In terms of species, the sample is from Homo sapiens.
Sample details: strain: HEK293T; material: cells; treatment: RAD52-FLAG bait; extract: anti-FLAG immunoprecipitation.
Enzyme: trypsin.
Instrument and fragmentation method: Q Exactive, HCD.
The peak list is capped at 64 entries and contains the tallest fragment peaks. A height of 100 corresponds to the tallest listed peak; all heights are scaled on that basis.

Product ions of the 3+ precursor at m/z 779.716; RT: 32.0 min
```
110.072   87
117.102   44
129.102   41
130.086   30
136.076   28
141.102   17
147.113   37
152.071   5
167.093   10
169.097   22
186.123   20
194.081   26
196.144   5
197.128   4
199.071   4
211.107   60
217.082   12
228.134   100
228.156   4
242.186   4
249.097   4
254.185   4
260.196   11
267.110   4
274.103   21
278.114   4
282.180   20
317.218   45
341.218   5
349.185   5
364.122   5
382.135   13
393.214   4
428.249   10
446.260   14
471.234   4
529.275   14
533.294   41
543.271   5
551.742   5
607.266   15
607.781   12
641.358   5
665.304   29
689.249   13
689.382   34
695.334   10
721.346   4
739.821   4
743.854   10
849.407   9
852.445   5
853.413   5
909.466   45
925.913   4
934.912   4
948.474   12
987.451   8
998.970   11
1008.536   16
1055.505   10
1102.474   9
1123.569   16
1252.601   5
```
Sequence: VQLKD[Carbamidomethyl]GSYHEDVGYGVSEGLK
Chance of being right: 55%
Alternatives: VQLK[Carbamidomethyl]DGSYHEDVGYGVSEGLK (confidence 15%)
Too few site-determining ions to place the modification firmly.
Matched peaks (best match):
m/z 147.11: y1
m/z 260.20: y2
m/z 317.22: y3
m/z 446.26: y4
m/z 533.29: y5
m/z 689.38: y7
m/z 852.45: y8
m/z 909.47: y9
m/z 1008.54: y10
m/z 1123.57: y11
m/z 1252.60: y12
m/z 695.33: y13 2+
m/z 934.91: y17 2+
m/z 998.97: y18 2+
m/z 1055.51: y19 2+
m/z 228.13: b2
m/z 341.22: b3
m/z 641.36: b5
m/z 393.21: b7 2+
m/z 948.47: b8
m/z 543.27: b9 2+
m/z 665.30: b11 2+
m/z 129.10: y1-H2O
m/z 130.09: y1-NH3
m/z 242.19: y2-H2O
m/z 428.25: y4-H2O
m/z 925.91: y17-H2O 2+
m/z 211.11: b2-NH3
m/z 199.07: internal SE-H2O
m/z 217.08: internal SE
m/z 249.10: internal HE-H2O
m/z 267.11: internal HE
m/z 274.10: internal SEG
m/z 278.11: internal GYG
m/z 364.12: internal HED-H2O
m/z 382.14: internal HED
m/z 110.07: Imm-H
m/z 136.08: Imm-Y